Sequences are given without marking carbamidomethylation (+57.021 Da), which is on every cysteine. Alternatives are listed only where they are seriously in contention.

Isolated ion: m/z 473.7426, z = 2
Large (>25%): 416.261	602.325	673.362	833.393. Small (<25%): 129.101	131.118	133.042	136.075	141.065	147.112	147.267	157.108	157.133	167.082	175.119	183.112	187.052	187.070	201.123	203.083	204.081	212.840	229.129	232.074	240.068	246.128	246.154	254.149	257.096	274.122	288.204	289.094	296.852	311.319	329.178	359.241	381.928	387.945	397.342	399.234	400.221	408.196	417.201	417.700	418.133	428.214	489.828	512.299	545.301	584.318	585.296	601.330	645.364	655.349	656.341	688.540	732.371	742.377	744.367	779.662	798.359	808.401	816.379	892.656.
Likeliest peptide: ICAGEGLAR 0.99
Modified residues: only the fixed ones; Mass error: +0.5 ppm; Intensity explained: 72%; Bond coverage: 8 of 8; Order taken from the database: none
Fragment annotation: y1 (175.119); y2 (246.154); y3 (359.241); y4 (416.261); y5 (545.301); y6 (602.325); y7 (673.362); y8 (833.393); y8^2+ (417.201); b2 (274.122); y1-H2O (157.108); y2-NH3 (229.129); y4-NH3 (399.234); y6-H2O (584.318); y6-NH3 (585.296); y7-H2O (655.349); y7-NH3 (656.341); y8-H2O^2+ (408.196); a2 (246.128); internal GE (187.070); internal CA-CO (204.081); internal CA (232.074); internal CAG (289.094); immonium C(cam) (133.042)

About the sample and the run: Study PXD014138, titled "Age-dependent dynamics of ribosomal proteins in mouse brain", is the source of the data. The sample analysed here came from Mus musculus. Conditions of this sample: strain: CD-1 IGS. The proteins underwent trypsin digestion. Tandem mass spectra were obtained on Orbitrap Fusion.